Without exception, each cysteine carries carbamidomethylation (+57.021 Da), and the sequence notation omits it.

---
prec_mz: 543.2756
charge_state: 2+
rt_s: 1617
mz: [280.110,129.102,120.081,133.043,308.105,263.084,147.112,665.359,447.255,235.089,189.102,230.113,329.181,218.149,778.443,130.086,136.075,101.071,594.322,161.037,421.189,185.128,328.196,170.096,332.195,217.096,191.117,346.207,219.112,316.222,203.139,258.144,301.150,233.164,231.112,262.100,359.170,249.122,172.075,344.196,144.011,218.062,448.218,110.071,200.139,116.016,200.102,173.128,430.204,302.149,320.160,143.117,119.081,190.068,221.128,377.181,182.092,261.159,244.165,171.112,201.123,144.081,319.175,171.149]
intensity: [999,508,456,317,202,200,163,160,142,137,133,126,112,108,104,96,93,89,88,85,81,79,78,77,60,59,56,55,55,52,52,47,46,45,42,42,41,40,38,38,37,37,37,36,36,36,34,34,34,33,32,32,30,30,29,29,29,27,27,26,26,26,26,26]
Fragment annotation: 101.071 (imm. Q) | 120.081 (imm. F) | 129.102 (y1-H2O+) | 130.086 (y1-NH3+) | 133.043 (a1+) | 147.112 (y1+) | 185.128 (internal LA) | 191.117 (internal AF-CO) | 200.102 (internal QA) | 200.139 (y2-H2O+) | 201.123 (y2-NH3+) | 218.149 (y2+) | 219.112 (internal AF) | 221.128 (internal FT-CO) | 230.113 (internal TQ) | 231.112 (internal FT-H2O) | 233.164 (internal FL-CO) | 249.122 (internal FT) | 261.159 (internal FL) | 280.110 (a2+) | 301.150 (internal TQA) | 302.149 (internal AFT-H2O) | 308.105 (b2+) | 320.160 (internal AFT) | 328.196 (y3-H2O+) | 329.181 (y3-NH3+) | 332.195 (internal FLA) | 346.207 (y3+) | 359.170 (internal FTQ-H2O) | 377.181 (internal FTQ) | 421.189 (b3+) | 447.255 (y4+) | 448.218 (internal AFTQ) | 594.322 (y5+) | 665.359 (y6+) | 778.443 (y7+)
Proposed peptide: CFLAFTQAK
Reliability: very strong, 99%
Alternative assignments: none
PTMs: only the fixed ones; Formula: C50H76N12O13S; Monoisotopic mass: 1084.5376 Da; Mass error: -0.8 ppm; Cleavages seen: 7 of 8; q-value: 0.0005; Protein match: C-type lectin domain family 3 member B (CLEC3B, A0A3Q2GT53); Residues: 81-89; Species: Equus caballus

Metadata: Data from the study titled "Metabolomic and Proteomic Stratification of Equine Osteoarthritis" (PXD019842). The sample material stems from Equus caballus. Conditions of this sample: material: synovial fluid; extract: ProteoMiner depleted. Enzyme used for proteolysis: trypsin. MS used: Q Exactive.